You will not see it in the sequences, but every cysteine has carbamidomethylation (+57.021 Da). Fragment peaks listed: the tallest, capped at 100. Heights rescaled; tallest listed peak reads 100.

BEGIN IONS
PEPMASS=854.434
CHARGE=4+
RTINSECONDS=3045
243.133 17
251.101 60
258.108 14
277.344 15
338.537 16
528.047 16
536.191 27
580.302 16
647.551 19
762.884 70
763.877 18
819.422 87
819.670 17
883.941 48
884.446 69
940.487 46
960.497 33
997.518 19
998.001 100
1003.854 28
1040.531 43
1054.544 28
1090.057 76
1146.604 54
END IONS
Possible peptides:
- DYQELMNTKLALDLEIATYRTLLEGEESR 0.90
Bonds covered: 9 of 28; Source protein: Keratin, type II cytoskeletal 1 (KRT1, P04264); Location: 464-492; Organism: Homo sapiens
Fragment matches:
y13^2+: 762.88
y14^2+: 819.42
y15^2+: 883.94
y16^2+: 940.49
y17^2+: 998.00
y18^2+: 1054.54
y19^2+: 1090.06
y20^2+: 1146.60
y25^3+: 960.50
b4: 536.19
a2: 251.10
int(EL): 243.13
int(QE): 258.11
y15^2+ M+1: 884.45

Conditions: Derived from Homo sapiens. Sample details: material: primary CD4 T cells; extract: anti-PKCθ immunoprecipitation. Protease: trypsin.